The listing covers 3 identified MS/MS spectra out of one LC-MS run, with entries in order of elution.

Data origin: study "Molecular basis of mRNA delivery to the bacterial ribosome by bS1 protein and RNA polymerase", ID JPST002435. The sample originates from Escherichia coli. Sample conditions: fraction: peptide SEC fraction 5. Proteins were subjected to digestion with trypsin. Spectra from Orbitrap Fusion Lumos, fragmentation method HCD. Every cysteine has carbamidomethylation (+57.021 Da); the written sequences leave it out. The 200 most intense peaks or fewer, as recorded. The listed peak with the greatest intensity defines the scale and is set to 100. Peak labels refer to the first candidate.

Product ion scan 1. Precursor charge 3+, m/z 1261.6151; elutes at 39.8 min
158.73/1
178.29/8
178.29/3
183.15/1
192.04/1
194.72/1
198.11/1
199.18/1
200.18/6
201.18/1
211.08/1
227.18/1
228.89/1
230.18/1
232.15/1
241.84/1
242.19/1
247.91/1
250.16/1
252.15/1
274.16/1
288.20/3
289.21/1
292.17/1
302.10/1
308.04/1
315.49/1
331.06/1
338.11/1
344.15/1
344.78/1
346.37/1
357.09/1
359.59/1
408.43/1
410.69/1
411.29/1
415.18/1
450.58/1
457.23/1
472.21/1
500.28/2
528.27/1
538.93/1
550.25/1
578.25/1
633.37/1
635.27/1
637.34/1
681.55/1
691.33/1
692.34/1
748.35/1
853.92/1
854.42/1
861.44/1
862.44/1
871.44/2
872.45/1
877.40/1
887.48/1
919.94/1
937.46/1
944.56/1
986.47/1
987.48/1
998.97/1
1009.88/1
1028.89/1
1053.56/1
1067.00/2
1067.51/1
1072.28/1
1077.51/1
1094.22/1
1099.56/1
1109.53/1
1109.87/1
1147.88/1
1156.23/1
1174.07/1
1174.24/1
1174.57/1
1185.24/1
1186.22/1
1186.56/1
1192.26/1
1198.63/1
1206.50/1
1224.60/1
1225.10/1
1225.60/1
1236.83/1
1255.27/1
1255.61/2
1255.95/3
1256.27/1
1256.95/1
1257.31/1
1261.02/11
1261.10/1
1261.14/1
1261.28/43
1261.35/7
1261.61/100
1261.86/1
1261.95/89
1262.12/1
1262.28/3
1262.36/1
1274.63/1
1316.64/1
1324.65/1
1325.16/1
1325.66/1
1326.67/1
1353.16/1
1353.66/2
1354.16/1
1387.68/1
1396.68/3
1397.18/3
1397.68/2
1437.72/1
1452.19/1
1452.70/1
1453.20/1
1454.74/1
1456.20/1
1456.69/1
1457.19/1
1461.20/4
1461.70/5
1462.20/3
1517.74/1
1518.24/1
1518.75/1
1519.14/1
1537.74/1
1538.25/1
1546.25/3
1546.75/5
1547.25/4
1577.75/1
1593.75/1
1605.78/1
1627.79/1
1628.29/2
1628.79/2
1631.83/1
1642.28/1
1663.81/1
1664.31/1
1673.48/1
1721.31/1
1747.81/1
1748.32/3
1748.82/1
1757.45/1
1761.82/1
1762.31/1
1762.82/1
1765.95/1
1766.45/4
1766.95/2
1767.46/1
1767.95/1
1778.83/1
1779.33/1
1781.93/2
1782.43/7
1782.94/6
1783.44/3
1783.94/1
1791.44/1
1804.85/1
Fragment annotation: {"288.20": "y2", "500.28": "y4", "637.34": "y5", "871.44": "y7", "986.47": "y8", "1099.56": "y9", "1198.63": "y10", "1326.67": "y11", "1454.74": "y12", "853.92": "y14^2", "1067.00": "y18^2", "1174.07": "y20^2", "1224.60": "y21^2", "1324.65": "y23^2", "1353.16": "y24^2", "1396.68": "y25^2", "1461.20": "y26^2", "1517.74": "y27^2", "1546.25": "y28^2", "1627.79": "y29^2", "227.18": "b2", "457.23": "b4", "528.27": "b5", "691.33": "b6", "748.35": "b7", "861.44": "b8", "1077.51": "b10", "937.46": "b18^2", "1456.20": "b27^2", "1747.81": "b32^2", "1437.72": "y12-17", "1387.68": "y25-18^2", "1452.19": "y26-18^2", "1537.74": "y28-17^2", "1316.64": "b13-18", "1631.83": "b16-18", "199.18": "a2", "1255.27": "p-18^3", "1261.28": "p^3", "302.10": "int DDA", "344.15": "int LDD", "415.18": "int LDDA", "289.21": "y2+i", "692.34": "b6+i", "854.42": "y14^2+i", "862.44": "b8+i", "872.45": "y7+i", "987.48": "y8+i", "1067.51": "y18^2+i", "1174.57": "y20^2+i", "1225.10": "y21^2+i", "1225.60": "y21^2+2i", "1255.61": "p-18^3+i", "1255.95": "p-18^3+2i", "1261.61": "p^3+i", "1261.95": "p^3+2i", "1262.28": "p^3+3i", "1325.16": "y23^2+i", "1325.66": "y23^2+2i", "1353.66": "y24^2+i", "1354.16": "y24^2+2i", "1397.18": "y25^2+i", "1397.68": "y25^2+2i", "1452.70": "y26-18^2+i", "1453.20": "y26-18^2+2i", "1456.69": "b27^2+i", "1457.19": "b27^2+2i", "1461.70": "y26^2+i", "1462.20": "y26^2+2i", "1518.24": "y27^2+i", "1518.75": "y27^2+2i", "1538.25": "y28-17^2+i", "1546.75": "y28^2+i", "1547.25": "y28^2+2i", "1628.29": "y29^2+i", "1628.79": "y29^2+2i", "1748.32": "b32^2+i", "1748.82": "b32^2+2i"}
Sequence: LLDDAYGIESGTVTTIHSAMHDQQVIDAYHPDLR via the M+1 peak [0.99]
Elemental formula: C164H253N45O56S | Calculated mass: 3780.8054 Da | Protein's organism: Escherichia coli

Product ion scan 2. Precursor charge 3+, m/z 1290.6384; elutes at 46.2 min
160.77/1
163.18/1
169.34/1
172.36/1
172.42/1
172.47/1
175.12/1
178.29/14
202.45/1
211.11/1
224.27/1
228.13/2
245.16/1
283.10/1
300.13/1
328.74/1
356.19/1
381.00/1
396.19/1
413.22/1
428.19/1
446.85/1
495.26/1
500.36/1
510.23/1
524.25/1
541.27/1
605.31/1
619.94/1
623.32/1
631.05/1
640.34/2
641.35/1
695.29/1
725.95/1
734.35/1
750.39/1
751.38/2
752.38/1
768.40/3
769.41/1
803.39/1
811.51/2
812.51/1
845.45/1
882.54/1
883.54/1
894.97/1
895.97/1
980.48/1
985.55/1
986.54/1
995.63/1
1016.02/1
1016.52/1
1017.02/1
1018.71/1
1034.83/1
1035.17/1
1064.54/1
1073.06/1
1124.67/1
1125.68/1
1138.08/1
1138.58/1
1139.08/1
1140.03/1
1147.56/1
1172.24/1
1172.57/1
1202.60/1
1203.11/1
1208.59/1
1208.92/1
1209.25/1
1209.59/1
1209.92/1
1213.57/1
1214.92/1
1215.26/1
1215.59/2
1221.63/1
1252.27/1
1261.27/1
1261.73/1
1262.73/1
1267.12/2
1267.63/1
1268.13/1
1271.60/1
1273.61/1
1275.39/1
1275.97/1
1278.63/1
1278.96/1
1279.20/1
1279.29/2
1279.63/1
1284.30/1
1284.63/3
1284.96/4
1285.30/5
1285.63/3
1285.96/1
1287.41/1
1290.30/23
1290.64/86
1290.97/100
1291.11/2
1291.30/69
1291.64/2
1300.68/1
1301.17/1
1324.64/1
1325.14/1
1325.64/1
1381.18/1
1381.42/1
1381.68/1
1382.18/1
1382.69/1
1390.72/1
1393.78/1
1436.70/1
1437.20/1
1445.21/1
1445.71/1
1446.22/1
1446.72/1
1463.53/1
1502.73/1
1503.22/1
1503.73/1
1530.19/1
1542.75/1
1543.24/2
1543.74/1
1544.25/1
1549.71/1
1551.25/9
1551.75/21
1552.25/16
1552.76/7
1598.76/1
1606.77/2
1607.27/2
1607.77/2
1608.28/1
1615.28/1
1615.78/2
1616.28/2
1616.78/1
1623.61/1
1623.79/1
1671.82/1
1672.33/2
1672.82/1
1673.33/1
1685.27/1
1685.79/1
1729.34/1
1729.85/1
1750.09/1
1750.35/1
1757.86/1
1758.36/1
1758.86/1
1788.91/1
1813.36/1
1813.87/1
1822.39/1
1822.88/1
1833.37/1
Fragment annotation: {"175.12": "y1", "500.36": "y4", "811.51": "y7", "882.54": "y8", "995.63": "y9", "1124.67": "y10", "1261.73": "y11", "894.97": "y15^2", "1016.02": "y17^2", "1138.08": "y19^2", "1202.60": "y20^2", "1267.12": "y21^2", "1324.64": "y22^2", "1381.18": "y23^2", "1445.21": "y24^2", "1502.73": "y25^2", "1551.25": "y26^2", "1615.28": "y27^2", "1671.82": "y28^2", "228.13": "b2", "356.19": "b3", "413.22": "b4", "640.34": "b6", "768.40": "b7", "980.48": "b9", "1221.63": "b11", "1685.27": "b29^2", "1436.70": "y24-17^2", "1542.75": "y26-17^2", "1606.77": "y27-17^2", "211.11": "b2-17", "396.19": "b4-17", "510.23": "b5-17", "623.32": "b6-17", "750.39": "b7-18", "751.38": "b7-17", "1284.30": "p-18^3", "1284.63": "p-17^3", "1290.30": "p^3", "300.13": "int QGN", "428.19": "int QQGN", "641.35": "b6+i", "752.38": "b7-17+i", "769.41": "b7+i", "812.51": "y7+i", "883.54": "y8+i", "1016.52": "y17^2+i", "1017.02": "y17^2+2i", "1125.68": "y10+i", "1138.58": "y19^2+i", "1139.08": "y19^2+2i", "1203.11": "y20^2+i", "1262.73": "y11+i", "1267.63": "y21^2+i", "1268.13": "y21^2+2i", "1284.96": "p-17^3+i", "1285.30": "p-17^3+2i", "1285.63": "p-17^3+3i", "1290.64": "p^3+i", "1290.97": "p^3+2i", "1291.30": "p^3+3i", "1325.14": "y22^2+i", "1325.64": "y22^2+2i", "1381.68": "y23^2+i", "1382.18": "y23^2+2i", "1382.69": "y23^2+3i", "1437.20": "y24-17^2+i", "1445.71": "y24^2+i", "1446.22": "y24^2+2i", "1446.72": "y24^2+3i", "1503.22": "y25^2+i", "1503.73": "y25^2+2i", "1543.24": "y26-17^2+i", "1543.74": "y26-17^2+2i", "1551.75": "y26^2+i", "1552.25": "y26^2+2i", "1552.76": "y26^2+3i", "1607.27": "y27-17^2+i", "1607.77": "y27-17^2+2i", "1608.28": "y27-17^2+3i", "1615.78": "y27^2+i", "1616.28": "y27^2+2i", "1616.78": "y27^2+3i", "1672.33": "y28^2+i", "1672.82": "y28^2+2i", "1673.33": "y28^2+3i", "1685.79": "b29^2+i"}
Sequence: VQQGNLQPDQIDEEMLNQHVCMHELAPVDLVIR via the M+1 peak [0.99]
Elemental formula: C164H266N48O54S3 | Calculated mass: 3867.8706 Da | Protein's organism: Escherichia coli

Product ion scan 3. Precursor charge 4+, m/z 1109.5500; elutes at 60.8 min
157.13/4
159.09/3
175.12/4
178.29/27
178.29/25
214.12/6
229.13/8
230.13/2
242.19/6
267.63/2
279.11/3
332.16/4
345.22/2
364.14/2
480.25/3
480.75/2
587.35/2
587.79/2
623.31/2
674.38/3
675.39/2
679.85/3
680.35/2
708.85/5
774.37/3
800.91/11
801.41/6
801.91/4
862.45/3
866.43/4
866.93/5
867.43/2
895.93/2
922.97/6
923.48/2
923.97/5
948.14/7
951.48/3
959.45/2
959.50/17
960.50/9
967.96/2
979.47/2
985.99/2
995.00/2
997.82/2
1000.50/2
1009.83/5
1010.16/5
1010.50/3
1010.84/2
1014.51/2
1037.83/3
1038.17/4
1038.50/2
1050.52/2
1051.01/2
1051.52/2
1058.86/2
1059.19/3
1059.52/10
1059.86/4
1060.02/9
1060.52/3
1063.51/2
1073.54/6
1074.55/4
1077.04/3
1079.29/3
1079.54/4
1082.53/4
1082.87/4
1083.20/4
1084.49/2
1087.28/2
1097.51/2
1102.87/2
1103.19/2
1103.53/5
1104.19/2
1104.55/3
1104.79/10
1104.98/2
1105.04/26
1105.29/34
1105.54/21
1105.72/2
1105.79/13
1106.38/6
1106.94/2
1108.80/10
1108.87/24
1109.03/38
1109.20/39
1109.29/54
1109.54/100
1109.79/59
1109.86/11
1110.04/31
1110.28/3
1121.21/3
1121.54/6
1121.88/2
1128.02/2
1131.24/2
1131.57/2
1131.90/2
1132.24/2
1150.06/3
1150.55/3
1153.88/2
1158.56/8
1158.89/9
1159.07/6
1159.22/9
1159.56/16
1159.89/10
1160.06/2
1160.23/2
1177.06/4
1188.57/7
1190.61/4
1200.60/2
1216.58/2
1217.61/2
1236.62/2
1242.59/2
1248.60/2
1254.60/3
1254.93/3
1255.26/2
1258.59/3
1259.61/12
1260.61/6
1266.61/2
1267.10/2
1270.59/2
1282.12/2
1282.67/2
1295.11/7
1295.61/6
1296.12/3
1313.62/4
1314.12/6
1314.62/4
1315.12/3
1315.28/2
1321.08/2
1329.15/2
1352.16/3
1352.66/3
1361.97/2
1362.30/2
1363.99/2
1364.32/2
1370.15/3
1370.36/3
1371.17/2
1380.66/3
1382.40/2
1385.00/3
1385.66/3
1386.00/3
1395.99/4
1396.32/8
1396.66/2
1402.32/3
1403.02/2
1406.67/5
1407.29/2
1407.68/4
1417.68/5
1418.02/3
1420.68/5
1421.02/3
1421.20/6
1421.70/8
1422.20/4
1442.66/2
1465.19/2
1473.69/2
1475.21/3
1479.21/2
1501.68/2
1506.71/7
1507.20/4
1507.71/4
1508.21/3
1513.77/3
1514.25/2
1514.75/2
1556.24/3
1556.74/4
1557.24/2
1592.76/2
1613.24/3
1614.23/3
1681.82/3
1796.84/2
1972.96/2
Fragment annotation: {"175.12": "y1", "345.22": "y3", "587.35": "y5", "674.38": "y6", "862.45": "y8", "959.50": "y9", "480.25": "y9^2", "1073.54": "y10", "1188.57": "y11", "1259.61": "y12", "1406.67": "y13", "1592.76": "y14", "1158.56": "y20^2", "1266.61": "y22^2", "1295.11": "y23^2", "1063.51": "y28^3", "623.31": "b10^2", "679.85": "b11^2", "800.91": "b13^2", "866.43": "b14^2", "922.97": "b15^2", "951.48": "b16^2", "995.00": "b17^2", "1059.52": "b18^2", "1421.20": "b24^2", "1514.25": "b25^2", "1009.83": "b25^3", "1058.86": "b26^3", "1082.53": "b27^3", "1242.59": "y12-17", "1150.06": "y20-17^2", "985.99": "b17-18^2", "1050.52": "b18-18^2", "157.13": "a2", "1104.79": "p-17^4", "159.09": "Imm-W", "480.75": "y9^2+i", "675.39": "y6+i", "680.35": "b11^2+i", "801.41": "b13^2+i", "801.91": "b13^2+2i", "866.93": "b14^2+i", "867.43": "b14^2+2i", "923.48": "b15^2+i", "923.97": "b15^2+2i", "960.50": "y9+i", "1010.16": "b25^3+i", "1010.50": "b25^3+2i", "1010.84": "b25^3+3i", "1051.01": "b18-18^2+i", "1051.52": "b18-18^2+2i", "1059.19": "b26^3+i", "1060.02": "b18^2+i", "1060.52": "b18^2+2i", "1074.55": "y10+i", "1082.87": "b27^3+i", "1083.20": "b27^3+2i", "1105.04": "p-17^4+i", "1105.29": "p-17^4+2i", "1105.54": "p-17^4+3i", "1150.55": "y20-17^2+i", "1159.07": "y20^2+i", "1159.56": "y20^2+2i", "1160.06": "y20^2+3i", "1260.61": "y12+i", "1295.61": "y23^2+i", "1296.12": "y23^2+2i", "1407.68": "y13+i", "1421.70": "b24^2+i", "1422.20": "b24^2+2i", "1514.75": "b25^2+i"}
Sequence: ALPEWHRPEELLEMLGSEPQKQNQWFADNPGMSELGLR via the M+2 peak [0.99]
Elemental formula: C196H298N54O60S2 | Calculated mass: 4432.1369 Da | Protein's organism: Escherichia coli